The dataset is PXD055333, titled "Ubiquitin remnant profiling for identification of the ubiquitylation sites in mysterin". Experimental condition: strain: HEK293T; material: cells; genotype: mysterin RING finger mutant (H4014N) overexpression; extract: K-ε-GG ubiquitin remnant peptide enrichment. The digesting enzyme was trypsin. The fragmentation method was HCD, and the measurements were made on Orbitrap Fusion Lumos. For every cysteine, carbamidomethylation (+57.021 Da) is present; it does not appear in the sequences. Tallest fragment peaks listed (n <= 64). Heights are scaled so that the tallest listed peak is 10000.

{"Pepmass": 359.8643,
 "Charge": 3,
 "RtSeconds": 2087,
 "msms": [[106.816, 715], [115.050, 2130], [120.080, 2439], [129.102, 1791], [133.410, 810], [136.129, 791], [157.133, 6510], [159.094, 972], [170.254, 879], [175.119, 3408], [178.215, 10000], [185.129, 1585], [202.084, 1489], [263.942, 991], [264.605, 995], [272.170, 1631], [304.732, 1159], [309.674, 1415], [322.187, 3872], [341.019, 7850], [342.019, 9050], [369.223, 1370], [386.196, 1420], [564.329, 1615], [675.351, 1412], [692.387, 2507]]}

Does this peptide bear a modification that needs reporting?
Yes, report a diglycine remnant of ubiquitin on K6.

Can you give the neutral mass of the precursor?
The value is 1076.571 Da, the product of (m/z − 1.00728) and 3.

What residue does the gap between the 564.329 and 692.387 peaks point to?
A gap of 128.058 fits glutamine (Q), residue mass 128.059.

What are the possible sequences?
* ALSNQK[GG]FR: 99%

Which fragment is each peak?
157.133,a2
322.187,y2
175.119,y1
692.387,y4
120.080,immonium F
564.329,y3
185.129,b2
386.196,b4
675.351,y4-NH3

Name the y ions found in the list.
y1, y2, y3 and y4.